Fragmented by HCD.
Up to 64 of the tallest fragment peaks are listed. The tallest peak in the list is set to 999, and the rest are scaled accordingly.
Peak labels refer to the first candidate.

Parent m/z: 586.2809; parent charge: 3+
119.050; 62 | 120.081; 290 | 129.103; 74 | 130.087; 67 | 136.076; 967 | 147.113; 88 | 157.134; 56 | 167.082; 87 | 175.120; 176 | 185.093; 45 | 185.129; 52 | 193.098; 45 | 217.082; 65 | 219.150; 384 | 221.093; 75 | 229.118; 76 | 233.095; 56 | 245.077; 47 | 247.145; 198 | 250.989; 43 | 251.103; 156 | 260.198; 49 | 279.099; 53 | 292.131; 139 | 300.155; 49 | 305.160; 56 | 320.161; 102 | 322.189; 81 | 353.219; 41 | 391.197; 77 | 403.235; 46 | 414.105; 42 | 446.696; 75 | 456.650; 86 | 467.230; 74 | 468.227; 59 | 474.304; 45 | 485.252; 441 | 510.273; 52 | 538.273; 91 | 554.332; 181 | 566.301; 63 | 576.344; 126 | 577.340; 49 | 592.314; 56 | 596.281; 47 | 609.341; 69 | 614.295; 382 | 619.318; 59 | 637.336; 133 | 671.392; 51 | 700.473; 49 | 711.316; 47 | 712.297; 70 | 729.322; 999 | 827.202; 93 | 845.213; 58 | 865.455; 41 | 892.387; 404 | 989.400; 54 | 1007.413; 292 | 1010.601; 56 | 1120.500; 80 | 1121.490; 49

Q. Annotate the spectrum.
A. 175.12 y1, 322.19 y2, 485.25 y3, 614.30 y4, 729.32 y5, 892.39 y6, 446.70 y6^2, 1007.41 y7, 1120.50 y8, 247.15 b2, 403.24 b4, 566.30 b5, 637.34 b6, 865.46 b8, 305.16 y2-NH3, 468.23 y3-NH3, 596.28 y4-H2O, 711.32 y5-H2O, 712.30 y5-NH3, 989.40 y7-H2O, 219.15 a2, 609.34 a6, 157.13 int(AL-CO), 185.13 int(AL), 193.10 int(GY-CO), 217.08 int(N[+0.9840]E-CO), 221.09 int(GY), 229.12 int(LD), 245.08 int(N[+0.9840]E), 251.10 int(DY-CO), 279.10 int(DY), 292.13 int(GYA), 300.16 int(ALD), 320.16 int(VGY), 391.20 int(VGYA), 120.08 immonium F, 136.08 immonium Y

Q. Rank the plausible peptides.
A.
* FVVGYALDYN[+0.9840]EYFR, probability 0.99